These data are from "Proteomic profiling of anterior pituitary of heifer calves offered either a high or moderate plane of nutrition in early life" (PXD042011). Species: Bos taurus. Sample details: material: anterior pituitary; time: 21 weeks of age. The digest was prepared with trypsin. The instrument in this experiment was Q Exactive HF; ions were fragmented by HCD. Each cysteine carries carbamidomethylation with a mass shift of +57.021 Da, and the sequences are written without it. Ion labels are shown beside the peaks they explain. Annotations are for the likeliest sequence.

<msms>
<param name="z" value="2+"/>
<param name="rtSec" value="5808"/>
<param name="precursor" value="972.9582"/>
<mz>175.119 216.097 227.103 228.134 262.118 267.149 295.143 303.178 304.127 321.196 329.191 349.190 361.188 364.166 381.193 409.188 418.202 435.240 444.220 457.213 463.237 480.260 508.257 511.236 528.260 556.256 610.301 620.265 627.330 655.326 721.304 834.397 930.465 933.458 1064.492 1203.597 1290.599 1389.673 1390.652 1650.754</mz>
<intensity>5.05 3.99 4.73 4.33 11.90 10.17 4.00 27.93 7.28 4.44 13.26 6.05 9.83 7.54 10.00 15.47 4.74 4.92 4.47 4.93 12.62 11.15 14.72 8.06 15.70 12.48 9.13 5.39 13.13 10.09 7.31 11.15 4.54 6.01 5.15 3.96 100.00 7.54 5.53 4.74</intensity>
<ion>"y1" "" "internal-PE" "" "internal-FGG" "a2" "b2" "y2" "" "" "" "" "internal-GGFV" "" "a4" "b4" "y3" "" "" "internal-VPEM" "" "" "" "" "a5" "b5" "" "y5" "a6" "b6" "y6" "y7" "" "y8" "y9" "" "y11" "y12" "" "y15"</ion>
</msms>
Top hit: FFGGFVPEMVLTSDDQR
Chance of being right: 0.99
Molecular formula: C88H129N21O27S; Calculated mass: 1943.9087 Da; Mass error: -3.5 ppm; Bond coverage: 12 of 16; Species: Bos taurus; Residues whose order the peaks leave open: P7-E8, S13-D14